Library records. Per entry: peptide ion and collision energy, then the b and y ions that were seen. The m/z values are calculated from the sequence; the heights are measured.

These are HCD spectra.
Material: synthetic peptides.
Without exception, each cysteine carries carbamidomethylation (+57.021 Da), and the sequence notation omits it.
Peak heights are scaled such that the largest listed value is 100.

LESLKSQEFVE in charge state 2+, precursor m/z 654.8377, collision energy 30
• 148.060=100 (y1)
• 243.134=100 (b2)
• 247.129=92 (y2)
• 330.166=24 (b3)
• 393.721=2 (b7^2)
• 394.197=5 (y3)
• 443.250=8 (b4)
• 458.243=30 (b8^2)
• 531.777=18 (b9^2)
• 571.345=8 (b5)
• 581.311=4 (b10^2)
• 658.377=4 (b6)
• 786.436=10 (b7)
• 866.425=13 (y7)
• 915.478=94 (b8)
• 979.509=7 (y8)
• 1062.547=87 (b9)
• 1066.542=36 (y9)
• 1161.615=11 (b10)
• 1195.584=7 (y10)

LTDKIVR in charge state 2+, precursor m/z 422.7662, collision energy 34
• 175.119=24 (y1)
• 215.139=14 (b2)
• 258.187=12 (y4^2)
• 274.187=19 (y2)
• 315.700=19 (y5^2)
• 366.224=47 (y6^2)
• 387.271=47 (y3)
• 458.261=5 (b4)
• 515.366=69 (y4)
• 571.345=3 (b5)
• 630.393=100 (y5)
• 731.441=72 (y6)

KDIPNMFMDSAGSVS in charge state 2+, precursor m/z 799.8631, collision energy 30
• 205.118=41 (y2)
• 244.129=23 (b2)
• 357.213=100 (b3)
• 568.309=7 (b5)
• 590.262=21 (b10^2)
• 697.808=15 (b13^2)
• 699.349=52 (b6)
• 846.418=48 (b7)
• 977.458=27 (b8)
• 1092.485=32 (b9)
• 1179.517=21 (b10)
• 1250.554=18 (b11)
• 1307.576=11 (b12)
• 1394.608=21 (b13)

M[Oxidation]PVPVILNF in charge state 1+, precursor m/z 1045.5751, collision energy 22
• 245.095=5 (b2)
• 344.164=16 (b3)
• 441.217=1 (b4)
• 506.297=2 (y4)
• 540.285=26 (b5)
• 653.369=38 (b6)
• 702.419=100 (y6)
• 766.453=34 (b7)
• 801.487=12 (y7)
• 880.496=19 (b8)
• 898.540=3 (y8)

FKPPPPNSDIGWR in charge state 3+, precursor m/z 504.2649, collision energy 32
• 175.119=16 (y1)
• 235.642=5 (b4^2)
• 266.156=3 (y4^2)
• 276.171=39 (b2)
• 284.168=31 (b5^2)
• 332.694=7 (b6^2)
• 361.198=7 (y2)
• 373.223=9 (b3)
• 389.716=2 (b7^2)
• 418.220=82 (y3)
• 433.232=1 (b8^2)
• 470.276=22 (b4)
• 472.733=19 (y8^2)
• 490.745=2 (b9^2)
• 521.259=100 (y9^2)
• 531.304=81 (y4)
• 567.329=8 (b5)
• 569.786=57 (y10^2)
• 618.312=70 (y11^2)
• 646.331=25 (y5)
• 682.359=4 (y12^2)
• 733.363=41 (y6)
• 778.425=2 (b7)
• 847.406=31 (y7)
• 944.458=41 (y8)
• 980.484=6 (b9)
• 1041.511=29 (y9)
• 1138.564=5 (y10)

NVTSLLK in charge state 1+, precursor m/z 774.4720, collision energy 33
• 147.113=37 (y1)
• 214.119=100 (b2)
• 260.197=44 (y2)
• 315.166=22 (b3)
• 373.281=30 (y3)
• 402.198=31 (b4)
• 460.313=39 (y4)
• 515.282=29 (b5)
• 561.361=63 (y5)
• 628.366=14 (b6)